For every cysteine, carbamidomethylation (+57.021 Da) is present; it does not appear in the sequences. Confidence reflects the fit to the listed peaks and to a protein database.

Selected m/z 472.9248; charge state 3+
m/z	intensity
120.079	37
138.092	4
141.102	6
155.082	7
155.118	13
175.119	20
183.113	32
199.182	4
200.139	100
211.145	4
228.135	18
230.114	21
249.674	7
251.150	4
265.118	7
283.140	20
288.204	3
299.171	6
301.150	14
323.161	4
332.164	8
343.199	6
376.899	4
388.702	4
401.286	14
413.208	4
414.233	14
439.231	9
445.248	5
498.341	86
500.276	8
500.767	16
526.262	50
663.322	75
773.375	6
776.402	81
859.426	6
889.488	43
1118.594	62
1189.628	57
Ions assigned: 175.119 y1, 200.139 a2, 228.135 b2, 230.114 internal TQ, 251.150 internal LH, 265.118 internal TY, 283.140 internal ATQ-H2O, 299.171 b3, 301.150 internal ATQ, 323.161 y5-H2O++, 332.164 y5++, 343.199 internal TQI, 388.702 y6++, 414.233 internal LATQ, 439.231 y3, 445.248 y7++, 500.276 y8-H2O++, 500.767 y8-NH3++, 526.262 y4, 663.322 y5, 776.402 y6, 889.488 y7, 1118.594 y9, 1189.628 y10
Best candidate: NLATQILHSTYR (99%)
Monoisotopic mass: 1415.7521 Da | Intensity explained: 73% | Cleavages seen: 8 of 11 | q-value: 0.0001 | Protein match: Uncharacterized protein (PF3D7_1223000, Q8I5I5) | Observed mass: 1415.753 Da

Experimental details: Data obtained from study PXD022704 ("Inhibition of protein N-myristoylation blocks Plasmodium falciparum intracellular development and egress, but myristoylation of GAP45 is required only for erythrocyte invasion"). In terms of species, the sample is from Plasmodium falciparum 3D7. Conditions of this sample: strain: 3D7; material: schizont-stage parasites (saponin-lysed infected erythrocytes); treatment: vehicle (DMSO); time: 11 hours labelling, 34 to 45 hours post-invasion; medium: RPMI 1640 with Albumax II; extract: YnMyr-labelled proteins, neutravidin enriched. Proteins were cut into peptides with trypsin. Instrument | Q Exactive.